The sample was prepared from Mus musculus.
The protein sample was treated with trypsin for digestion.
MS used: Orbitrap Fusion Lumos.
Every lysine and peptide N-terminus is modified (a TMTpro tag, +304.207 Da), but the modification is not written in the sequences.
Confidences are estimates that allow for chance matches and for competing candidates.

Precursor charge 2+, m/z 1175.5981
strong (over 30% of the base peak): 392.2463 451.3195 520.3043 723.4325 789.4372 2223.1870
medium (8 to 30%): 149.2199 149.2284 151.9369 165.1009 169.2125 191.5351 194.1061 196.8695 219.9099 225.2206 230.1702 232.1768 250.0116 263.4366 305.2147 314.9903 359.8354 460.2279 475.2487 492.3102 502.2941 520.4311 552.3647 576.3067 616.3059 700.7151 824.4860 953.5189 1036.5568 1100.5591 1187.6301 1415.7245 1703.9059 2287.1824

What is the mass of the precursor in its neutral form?
Using (m/z − 1.00728) × 2, the mass is 2349.182 Da.

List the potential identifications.
SQPTAM(ox)NSIM(ox)ETGNTK
Confidence in the match: 99%

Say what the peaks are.
305.2147: tag ion
392.2463: b1
451.3195: y1
492.3102: a2
502.2941: b2-H2O
520.3043: b2
552.3647: y2
723.4325: y4
789.4372: b5
824.4860: y5
953.5189: y6
1036.5568: y7-CH4SO
1100.5591: y7

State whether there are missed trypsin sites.
No missed sites.

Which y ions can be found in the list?
y1, y2, y4, y5, y6 and y7.

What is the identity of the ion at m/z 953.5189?
m/z 953.5189 is y6: the last 6 residues (ETGNTK), charge 1+.

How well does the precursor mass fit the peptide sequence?
Calculated m/z: 1175.5973; error: +0.6 ppm.